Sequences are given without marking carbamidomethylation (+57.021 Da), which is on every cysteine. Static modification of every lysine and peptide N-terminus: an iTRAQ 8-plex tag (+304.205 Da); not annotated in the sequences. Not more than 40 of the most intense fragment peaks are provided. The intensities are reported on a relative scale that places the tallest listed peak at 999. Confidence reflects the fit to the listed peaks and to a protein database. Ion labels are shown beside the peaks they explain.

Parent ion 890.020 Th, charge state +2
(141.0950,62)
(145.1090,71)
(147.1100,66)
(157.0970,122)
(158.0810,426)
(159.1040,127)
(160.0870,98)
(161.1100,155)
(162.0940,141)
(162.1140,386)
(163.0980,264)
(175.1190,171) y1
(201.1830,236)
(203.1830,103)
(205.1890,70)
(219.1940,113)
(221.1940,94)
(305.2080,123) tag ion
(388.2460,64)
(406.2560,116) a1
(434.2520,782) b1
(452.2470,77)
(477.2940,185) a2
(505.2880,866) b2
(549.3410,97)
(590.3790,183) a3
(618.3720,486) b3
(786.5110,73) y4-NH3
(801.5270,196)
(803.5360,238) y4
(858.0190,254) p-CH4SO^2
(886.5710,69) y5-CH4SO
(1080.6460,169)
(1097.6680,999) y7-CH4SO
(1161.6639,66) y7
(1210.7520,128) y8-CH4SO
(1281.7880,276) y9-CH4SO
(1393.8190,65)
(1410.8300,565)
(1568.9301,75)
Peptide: EALPNM(ox)PVKR (0.99)
Molecular formula: C64[13C]14H135N21[15N]2O21S
Share of listed intensity explained: 57%
Backbone bonds with an ion: 5 of 9
Protein: Large ribosomal subunit protein uL14c (rpl14, A0T0I9)
Position in protein: 44-53
Species: Phaeodactylum tricornutum
Order taken from the database: P4-M6, P7-K9

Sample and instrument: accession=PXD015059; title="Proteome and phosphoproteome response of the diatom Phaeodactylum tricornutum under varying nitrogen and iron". Organism of origin: Phaeodactylum tricornutum. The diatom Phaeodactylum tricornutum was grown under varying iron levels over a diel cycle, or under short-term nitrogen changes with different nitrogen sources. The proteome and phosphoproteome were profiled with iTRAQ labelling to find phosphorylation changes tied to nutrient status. The peptides result from digestion with trypsin. Data acquired on LTQ Orbitrap Velos.